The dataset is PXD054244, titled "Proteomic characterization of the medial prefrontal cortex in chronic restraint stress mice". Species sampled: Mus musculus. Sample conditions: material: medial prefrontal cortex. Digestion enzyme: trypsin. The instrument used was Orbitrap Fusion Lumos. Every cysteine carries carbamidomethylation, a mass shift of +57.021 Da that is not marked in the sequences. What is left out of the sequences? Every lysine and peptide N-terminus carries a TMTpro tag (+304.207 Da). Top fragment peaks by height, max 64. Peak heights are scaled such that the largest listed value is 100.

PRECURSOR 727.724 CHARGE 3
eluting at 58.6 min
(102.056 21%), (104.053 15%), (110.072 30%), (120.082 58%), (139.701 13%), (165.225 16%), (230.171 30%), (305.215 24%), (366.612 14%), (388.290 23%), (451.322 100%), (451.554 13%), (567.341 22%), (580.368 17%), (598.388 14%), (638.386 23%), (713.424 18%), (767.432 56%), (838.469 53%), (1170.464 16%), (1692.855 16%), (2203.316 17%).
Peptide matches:
* YVAEALECLDDFK (prob. 99%)
Modifications: only the fixed ones
Elemental formula: C86[13C]14H155N17[15N]4O30S
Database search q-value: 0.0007
Precursor neutral mass: 2180.150 Da
Interpreted peaks:
102.056,imm. E
120.082,imm. F
305.215,intact tag
451.322,y1
567.341,b2
598.388,y2
638.386,b3
713.424,y3
767.432,b4
838.469,b5